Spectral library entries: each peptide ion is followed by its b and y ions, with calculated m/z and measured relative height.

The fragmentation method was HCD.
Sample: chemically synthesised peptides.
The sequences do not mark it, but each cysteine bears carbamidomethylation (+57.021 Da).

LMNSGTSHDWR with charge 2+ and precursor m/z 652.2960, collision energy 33
175.119 / 119 "y(1)"
245.132 / 206 "b(2)"
361.198 / 1000 "y(2)"
473.212 / 181 "y(8)(2+)"
476.225 / 100 "y(3)"
530.234 / 189 "y(9)(2+)"
595.754 / 80 "y(10)(2+)"
613.284 / 94 "y(4)"
700.316 / 192 "y(5)"
801.364 / 138 "y(6)"
858.385 / 280 "y(7)"
943.394 / 87 "b(9)"
945.417 / 375 "y(8)"
1059.460 / 585 "y(9)"
1190.501 / 84 "y(10)"

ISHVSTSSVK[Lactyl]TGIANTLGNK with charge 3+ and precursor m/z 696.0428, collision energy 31
131.081 / 8 "y(2)(2+)"
147.113 / 266 "y(1)"
201.123 / 184 "b(2)"
261.156 / 143 "y(2)"
318.177 / 177 "y(3)"
338.182 / 126 "b(3)"
356.685 / 16 "b(7)(2+)"
359.198 / 43 "y(7)(2+)"
437.251 / 285 "b(4)"
444.251 / 30 "y(9)(2+)"
494.775 / 15 "y(10)(2+)"
524.283 / 94 "b(5)"
532.309 / 154 "y(5)"
549.793 / 32 "b(10)(2+)"
594.833 / 4 "y(11)(2+)"
625.330 / 58 "b(6)"
628.828 / 24 "b(12)(2+)"
712.362 / 94 "b(7)"
717.389 / 1000 "y(7)"
777.910 / 9 "b(15)(2+)"
830.473 / 108 "y(8)"
887.495 / 359 "y(9)"
898.463 / 139 "b(9)"
987.019 / 9 "y(19)(2+)"
988.542 / 547 "y(10)"
1098.579 / 49 "b(10)"
1188.658 / 69 "y(11)"
1199.627 / 18 "b(11)"
1256.648 / 60 "b(12)"
1440.769 / 7 "b(14)"

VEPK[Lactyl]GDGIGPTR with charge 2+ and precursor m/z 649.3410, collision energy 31
175.119 / 65 "y(1)"
229.118 / 138 "b(2)"
276.167 / 16 "y(2)"
326.171 / 10 "b(3)"
378.182 / 4 "b(7)(2+)"
430.241 / 85 "y(4)"
486.759 / 25 "y(9)(2+)"
526.287 / 15 "b(4)"
535.285 / 1000 "y(10)(2+)"
543.325 / 27 "y(5)"
562.285 / 6 "b(11)(2+)"
583.309 / 2 "b(5)"
599.807 / 9 "y(11)(2+)"
600.346 / 92 "y(6)"
698.336 / 4 "b(6)"
715.373 / 33 "y(7)"
755.357 / 6 "b(7)"
772.395 / 202 "y(8)"
868.441 / 3 "b(8)"
925.463 / 9 "b(9)"
972.511 / 68 "y(9)"
1022.515 / 3 "b(10)"
1069.564 / 245 "y(10)"
1198.606 / 3 "y(11)"

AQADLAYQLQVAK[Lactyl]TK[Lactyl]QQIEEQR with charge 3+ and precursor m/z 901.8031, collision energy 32
136.074 / 1000 "imm Y"
175.119 / 531 "y(1)"
200.103 / 120 "b(2)"
271.140 / 26 "b(3)"
303.178 / 111 "y(2)"
386.167 / 6 "b(4)"
432.220 / 77 "y(3)"
499.251 / 46 "b(5)"
561.263 / 85 "y(4)"
565.794 / 41 "y(8)(2+)"
570.288 / 39 "b(6)"
674.347 / 98 "y(5)"
751.894 / 6 "y(11)(2+)"
787.415 / 24 "b(14)(2+)"
802.405 / 61 "y(6)"
922.000 / 10 "y(14)(2+)"
930.464 / 148 "y(7)"
1130.580 / 67 "y(8)"
1201.621 / 194 "b(11)"
1231.628 / 104 "y(9)"
1431.744 / 28 "y(10)"
1472.774 / 9 "b(13)"
1502.781 / 60 "y(11)"
1601.849 / 9 "y(12)"
1842.992 / 4 "y(14)"